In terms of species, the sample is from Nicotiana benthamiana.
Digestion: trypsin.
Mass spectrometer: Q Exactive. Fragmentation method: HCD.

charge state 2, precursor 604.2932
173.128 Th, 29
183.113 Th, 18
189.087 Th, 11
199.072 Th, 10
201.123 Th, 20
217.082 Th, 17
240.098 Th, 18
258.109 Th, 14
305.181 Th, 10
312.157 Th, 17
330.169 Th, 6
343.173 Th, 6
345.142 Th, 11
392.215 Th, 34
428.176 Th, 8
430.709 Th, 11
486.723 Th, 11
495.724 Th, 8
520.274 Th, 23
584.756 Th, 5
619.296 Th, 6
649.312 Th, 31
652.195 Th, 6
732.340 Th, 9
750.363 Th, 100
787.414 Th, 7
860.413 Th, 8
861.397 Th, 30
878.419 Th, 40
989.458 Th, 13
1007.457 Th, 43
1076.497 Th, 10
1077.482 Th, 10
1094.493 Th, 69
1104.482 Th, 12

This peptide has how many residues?
A total of 11 residues.

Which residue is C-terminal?
K, lysine.

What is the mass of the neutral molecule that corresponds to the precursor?
1206.572 Da, found by subtracting 1.00728 from the m/z and multiplying the difference by 2.

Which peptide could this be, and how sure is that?
1. LSEQTEQSSAK - secure, 99%

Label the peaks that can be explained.
173.128 (a2) | 183.113 (b2-H2O) | 189.087 (SE-CO internal) | 199.072 (SE-H2O internal) | 201.123 (b2) | 217.082 (SE internal) | 240.098 (EQ-H2O internal) | 258.109 (EQ internal) | 305.181 (y3) | 312.157 (b3-H2O) | 330.169 (b3) | 345.142 (SEQ internal) | 392.215 (y4) | 430.709 (y8-H2O^2) | 495.724 (y9-NH3^2) | 520.274 (y5) | 649.312 (y6) | 750.363 (y7) | 860.413 (y8-H2O) | 861.397 (y8-NH3) | 878.419 (y8) | 989.458 (y9-H2O) | 1007.457 (y9) | 1076.497 (y10-H2O) | 1077.482 (y10-NH3) | 1094.493 (y10)

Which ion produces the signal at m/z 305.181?
The ion at m/z 305.181 is y3, corresponding to the last 3 residues (SAK), charge 1+.

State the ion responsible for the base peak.
m/z 750.363 represents y7, namely the last 7 residues (TEQSSAK), charge 1+.

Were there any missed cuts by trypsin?
Zero.